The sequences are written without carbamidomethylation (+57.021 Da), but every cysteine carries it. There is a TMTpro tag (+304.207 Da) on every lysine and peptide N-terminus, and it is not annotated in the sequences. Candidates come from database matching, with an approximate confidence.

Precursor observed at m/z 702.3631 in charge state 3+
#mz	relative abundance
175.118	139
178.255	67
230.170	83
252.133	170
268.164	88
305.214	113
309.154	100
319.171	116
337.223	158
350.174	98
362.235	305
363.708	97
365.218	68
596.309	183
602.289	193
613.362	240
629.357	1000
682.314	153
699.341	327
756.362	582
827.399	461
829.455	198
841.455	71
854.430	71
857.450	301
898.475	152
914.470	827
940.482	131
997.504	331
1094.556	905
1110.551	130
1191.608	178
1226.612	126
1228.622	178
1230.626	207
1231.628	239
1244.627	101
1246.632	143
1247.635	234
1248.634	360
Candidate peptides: {"GPP(+15.99)GPMGPPGLAGPPGESGR": 0.55, "GPPGPM(+15.99)GPPGLAGPPGESGR": 0.35}
Positional isomers that this scan does not fully resolve.
Explained peaks, assuming the first:
175.118 → y1
252.133 → internal GPP
268.164 → internal PGL
305.214 → cleaved tag
309.154 → internal GPPG
319.171 → y3
350.174 → y7^2+
362.235 → b1
365.218 → internal PPGL
596.309 → y13^2+
602.289 → y6
629.357 → b4
682.314 → y7-NH3
699.341 → y7
756.362 → y8
827.399 → y9
829.455 → a6
857.450 → b6
914.470 → b7
940.482 → y10
997.504 → y11
1094.556 → y12
1191.608 → y13
1230.626 → y14-H2O
1231.628 → y14-H2O M+1
1248.634 → y14

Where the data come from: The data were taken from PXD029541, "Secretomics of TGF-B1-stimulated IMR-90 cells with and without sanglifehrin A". Sample: Homo sapiens. The sample: strain: IMR-90; material: lung fibroblast culture supernatant (secretome); method: TMT multiplexed, Orbitrap Fusion Lumos; extract: tryptic peptides. Cleavage enzyme: trypsin.